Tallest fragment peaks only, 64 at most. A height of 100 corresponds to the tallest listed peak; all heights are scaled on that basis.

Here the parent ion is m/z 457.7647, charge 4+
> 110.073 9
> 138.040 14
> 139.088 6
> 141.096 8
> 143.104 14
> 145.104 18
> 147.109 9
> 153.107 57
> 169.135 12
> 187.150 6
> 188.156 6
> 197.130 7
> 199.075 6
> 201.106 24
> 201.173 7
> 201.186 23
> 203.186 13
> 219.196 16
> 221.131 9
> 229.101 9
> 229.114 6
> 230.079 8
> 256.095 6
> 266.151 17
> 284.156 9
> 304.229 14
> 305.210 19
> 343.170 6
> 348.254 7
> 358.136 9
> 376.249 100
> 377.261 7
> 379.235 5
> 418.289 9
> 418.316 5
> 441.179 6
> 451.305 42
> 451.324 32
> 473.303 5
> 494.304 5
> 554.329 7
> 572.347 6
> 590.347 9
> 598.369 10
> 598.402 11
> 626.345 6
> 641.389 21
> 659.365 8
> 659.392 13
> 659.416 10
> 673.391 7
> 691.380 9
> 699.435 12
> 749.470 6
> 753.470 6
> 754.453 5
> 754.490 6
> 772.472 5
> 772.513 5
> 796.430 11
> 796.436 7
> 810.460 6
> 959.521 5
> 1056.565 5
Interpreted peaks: intact tag 305.21; a_1+ 348.25; b_1+ 376.25; y_1+ 451.32; b_2+ 473.30; b_4-H2O+ 641.39; b_4+ 659.39; y_3+ 699.44; b_5-H2O+ 754.49; b_5+ 772.47; y_4-H2O+ 810.46; y_5+ 959.52; y_6+ 1056.57
Peptide candidates:
- [iTRAQ8plex]-APVSLPMETFK[iTRAQ8plex]	0.99
Modified residues: an iTRAQ 8-plex tag on the N-terminus and an iTRAQ 8-plex tag on K11; Monoisotopic mass: 1827.0426 Da; Explained intensity: 30%; Bond coverage: 7 of 10; Measured neutral mass: 1827.030 Da; Residues whose order the peaks leave open: V3-S4, M7-E8, T9-F10

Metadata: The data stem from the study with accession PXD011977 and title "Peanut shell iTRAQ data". Derived from Arachis hypogaea. Sample details: run type: fraction series; material: shell; extract: high-pH reversed-phase peptide fraction; itraq channels: mixed treatment conditions. Protein digestion was performed with trypsin. Measurements were performed with TripleTOF 5600 as the instrument.